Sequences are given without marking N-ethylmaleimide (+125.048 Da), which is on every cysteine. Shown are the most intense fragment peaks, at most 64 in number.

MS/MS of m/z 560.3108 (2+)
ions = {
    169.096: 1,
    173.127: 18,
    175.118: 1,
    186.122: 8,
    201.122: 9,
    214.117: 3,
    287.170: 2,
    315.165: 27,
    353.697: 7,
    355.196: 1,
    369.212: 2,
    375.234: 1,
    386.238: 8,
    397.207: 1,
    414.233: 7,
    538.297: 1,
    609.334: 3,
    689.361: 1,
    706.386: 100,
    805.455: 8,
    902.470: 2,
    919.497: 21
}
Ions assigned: y1+ +R at 175.118, y3+ +SI at 375.234, y4+ +Y at 538.297, y5+ +A at 609.334, y6+ +P at 706.386, y6++ at 353.697, y7+ +V at 805.455, y8+ +N at 919.497, b2+ +SL at 201.122, b3+ +N at 315.165, b4+ +V at 414.233, y6-NH3+ at 689.361, y8-NH3+ at 902.470, b4-NH3+ at 397.207, a2+ at 173.127, a3+ at 287.170, a4+ at 386.238, internal-PA at 169.096, internal-NV-CO at 186.122, internal-NV at 214.117
Suggested sequence: SLNVPAYSIR - 0.99
Mods: none; Molecular formula: C50H82N14O15; Theoretical neutral mass: 1118.6084 Da; Error: -1.2 ppm; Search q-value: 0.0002; Peptide ends: one end was not made by the enzyme

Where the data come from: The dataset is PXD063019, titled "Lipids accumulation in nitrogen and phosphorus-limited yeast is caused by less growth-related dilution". The study covers Yarrowia lipolytica and Rhodotorula toruloides. enzyme=trypsin. Fragmented using HCD.